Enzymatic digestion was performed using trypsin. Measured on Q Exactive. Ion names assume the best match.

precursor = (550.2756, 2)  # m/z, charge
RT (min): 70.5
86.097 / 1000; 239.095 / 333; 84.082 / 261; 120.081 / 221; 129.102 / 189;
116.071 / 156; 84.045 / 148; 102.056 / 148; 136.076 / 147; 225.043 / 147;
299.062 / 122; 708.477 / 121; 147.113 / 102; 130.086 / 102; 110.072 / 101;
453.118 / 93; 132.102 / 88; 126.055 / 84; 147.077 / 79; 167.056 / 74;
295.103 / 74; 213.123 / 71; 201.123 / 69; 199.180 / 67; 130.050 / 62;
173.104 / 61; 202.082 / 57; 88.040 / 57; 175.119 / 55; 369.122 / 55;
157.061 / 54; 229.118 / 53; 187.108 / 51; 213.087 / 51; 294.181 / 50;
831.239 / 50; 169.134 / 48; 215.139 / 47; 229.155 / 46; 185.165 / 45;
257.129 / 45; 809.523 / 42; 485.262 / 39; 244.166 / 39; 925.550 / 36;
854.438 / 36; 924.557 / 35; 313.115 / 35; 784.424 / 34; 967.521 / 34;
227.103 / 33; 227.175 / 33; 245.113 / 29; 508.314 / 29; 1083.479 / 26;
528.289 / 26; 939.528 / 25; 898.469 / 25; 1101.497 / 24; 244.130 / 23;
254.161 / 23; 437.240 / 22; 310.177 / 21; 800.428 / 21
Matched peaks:
mz,ion
147.113,y1 +K
294.181,y2 +F
508.314,y4 +TL
784.424,y6 +FQ[+0.9840]
898.469,y7 +N
202.082,b2 +SN
129.102,y1-H2O
130.086,y1-NH3
310.177,y5-H2O++
84.082,Imm-K-NH3
86.097,Imm-L/I
120.081,Imm-F
Proposed peptide: SNNFQ[+0.9840]TLFK
Est. probability: 55%
Close rivals: SNN[+0.9840]FQTLFK, probability 15%
Too few site-determining ions to place the modification firmly.